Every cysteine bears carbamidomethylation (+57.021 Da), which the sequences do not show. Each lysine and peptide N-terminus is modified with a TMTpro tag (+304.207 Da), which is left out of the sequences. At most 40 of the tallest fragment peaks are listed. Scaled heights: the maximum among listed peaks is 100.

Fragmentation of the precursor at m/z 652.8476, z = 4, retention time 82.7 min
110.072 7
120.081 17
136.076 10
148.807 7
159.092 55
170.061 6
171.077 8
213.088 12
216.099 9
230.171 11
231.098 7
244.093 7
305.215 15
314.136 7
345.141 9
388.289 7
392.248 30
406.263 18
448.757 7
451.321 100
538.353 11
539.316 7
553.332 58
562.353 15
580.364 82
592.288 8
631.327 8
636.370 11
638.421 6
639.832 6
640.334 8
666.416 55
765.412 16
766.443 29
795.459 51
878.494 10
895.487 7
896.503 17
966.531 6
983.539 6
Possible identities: {"TFLETSTETALTNEWEK": 0.99}
Chemical formula: C104[13C]14H184N22[15N]4O39
Theoretical neutral mass: 2607.3565 Da
Error: +1.8 ppm
Share of listed intensity explained: 76%
Protein match: Band 4.1-like protein 3 (Epb41l3, Q9WV92)
Position in protein: 580-596
Organism: Mus musculus
Measured neutral mass: 2607.361 Da
Residues whose order the peaks leave open: T7-N13
Annotated peaks: 451.321 y1 | 580.364 y2 | 553.332 b2 | 666.416 b3 | 159.092 W immonium | 795.459 b4 | 766.443 y3 | 406.263 b1 | 896.503 b5 | 120.081 F immonium | 305.215 cleaved tag | 562.353 y2-H2O | 213.088 int ET-H2O | 878.494 b5-H2O | 216.099 int TN | 345.141 int TNE | 244.093 int NE | 231.098 int ET | 895.487 y4 | 638.421 a3 | 983.539 b6

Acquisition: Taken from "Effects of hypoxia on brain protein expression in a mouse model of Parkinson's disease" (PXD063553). The sample was taken from Mus musculus. Sample conditions: strain: C57BL/6J; material: substantia nigra; extract: phosphopeptide enrichment (Fe-NTA); method: TMTpro multiplex, Orbitrap LC-MS/MS; mixed conditions: alpha-synuclein monomer or preformed fibril injection, normoxia (21% oxygen) or hypoxia (11% oxygen). Digestion protease: trypsin. The technique used to fragment the peptides was HCD.